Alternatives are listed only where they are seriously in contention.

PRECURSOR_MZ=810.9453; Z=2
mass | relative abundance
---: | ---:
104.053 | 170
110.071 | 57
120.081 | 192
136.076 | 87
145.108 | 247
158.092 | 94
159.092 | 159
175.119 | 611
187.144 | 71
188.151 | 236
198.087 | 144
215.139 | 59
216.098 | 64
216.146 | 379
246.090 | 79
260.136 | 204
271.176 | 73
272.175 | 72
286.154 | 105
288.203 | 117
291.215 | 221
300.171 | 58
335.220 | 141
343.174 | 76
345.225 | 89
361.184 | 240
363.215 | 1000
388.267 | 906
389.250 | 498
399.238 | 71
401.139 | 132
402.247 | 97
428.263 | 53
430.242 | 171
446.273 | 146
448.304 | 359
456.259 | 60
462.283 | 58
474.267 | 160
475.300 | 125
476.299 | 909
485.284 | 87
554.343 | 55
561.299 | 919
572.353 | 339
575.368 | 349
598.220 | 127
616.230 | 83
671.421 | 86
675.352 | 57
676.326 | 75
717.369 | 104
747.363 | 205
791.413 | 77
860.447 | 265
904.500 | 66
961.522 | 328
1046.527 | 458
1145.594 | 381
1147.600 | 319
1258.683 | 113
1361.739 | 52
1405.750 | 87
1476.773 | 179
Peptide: [iTRAQ4plex]-AFIVWLAN[Deamidated]GDTLR
Probability: 0.99
Chemical formula: C73[13C]3H117N18[15N]O20
Error: -2.0 ppm
Source protein: Transducin beta-like protein 2 (Tbl2, Q9R099)
Species: Mus musculus
Observed mass: 1619.876 Da
Order taken from the database: G9-D10
Annotated peaks: [(175.12, "y1"), (288.20, "y2"), (389.25, "y3"), (561.30, "y5"), (676.33, "y6"), (747.36, "y7"), (860.45, "y8"), (1046.53, "y9"), (1145.59, "y10"), (1258.68, "y11"), (1405.75, "y12"), (216.15, "b1"), (363.22, "b2"), (476.30, "b3"), (575.37, "b4"), (158.09, "y1-NH3"), (271.18, "y2-NH3"), (188.15, "a1"), (335.22, "a2"), (448.30, "a3"), (187.14, "int(TL-CO)"), (215.14, "int(TL)"), (272.18, "int(WL-CO)"), (286.15, "int(VW)"), (300.17, "int(WL)"), (399.24, "int(IVW)"), (120.08, "immonium F"), (159.09, "immonium W"), (145.11, "intact tag")]

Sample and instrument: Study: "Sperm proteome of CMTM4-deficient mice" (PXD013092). The sample was obtained from Mus musculus. Recorded for this sample: material: sperm; itraq mix: Cmtm4 knockout and wild type. Digested with trypsin. Acquisition was done on Q Exactive.